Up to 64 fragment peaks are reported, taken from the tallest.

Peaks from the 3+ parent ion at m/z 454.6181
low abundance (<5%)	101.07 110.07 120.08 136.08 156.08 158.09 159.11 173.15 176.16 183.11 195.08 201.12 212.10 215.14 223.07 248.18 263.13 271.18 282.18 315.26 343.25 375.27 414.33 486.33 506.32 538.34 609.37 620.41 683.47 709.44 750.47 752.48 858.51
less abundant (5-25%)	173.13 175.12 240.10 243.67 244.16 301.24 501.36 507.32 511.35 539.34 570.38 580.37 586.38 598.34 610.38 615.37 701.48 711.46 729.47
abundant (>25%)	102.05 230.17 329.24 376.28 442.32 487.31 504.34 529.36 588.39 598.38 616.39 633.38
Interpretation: [TMT6plex]-VISSIEQK[TMT6plex] - tentative; else [TMT6plex]-VLSSIEQK[TMT6plex] - tentative
Fragment annotation, taking the likeliest candidate: {"616.39": "b4", "376.28": "y1", "598.38": "b4-H2O", "504.34": "y2", "529.36": "b3", "230.17": "intact tag", "329.24": "b1", "487.31": "y2-NH3", "633.38": "y3", "442.32": "b2", "588.39": "a4", "102.05": "immonium E", "511.35": "b3-H2O", "615.37": "y3-H2O", "301.24": "a1", "729.47": "b5", "244.16": "y2-NH3 2+", "173.13": "internal IS-CO", "701.48": "a5", "711.46": "b5-H2O", "501.36": "a3", "486.33": "y2-H2O", "201.12": "internal IS", "101.07": "immonium Q", "414.33": "a2", "858.51": "b6", "183.11": "internal IS-H2O"}

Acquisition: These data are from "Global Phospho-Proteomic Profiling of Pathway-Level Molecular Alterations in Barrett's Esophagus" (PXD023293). The sample material stems from Homo sapiens. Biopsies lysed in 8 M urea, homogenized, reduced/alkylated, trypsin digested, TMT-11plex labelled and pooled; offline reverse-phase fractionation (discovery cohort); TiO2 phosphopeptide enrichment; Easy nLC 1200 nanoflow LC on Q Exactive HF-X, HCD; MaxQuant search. Experimental condition: material: esophageal biopsy; multiplexed: Barrett's esophagus, paired adjacent normal and non-Barrett's control biopsies. The proteins underwent trypsin digestion. Instrument used: Q Exactive HF-X. These are deconvoluted peaks, so an ion of higher charge, the precursor included, can appear at its 1+ m/z.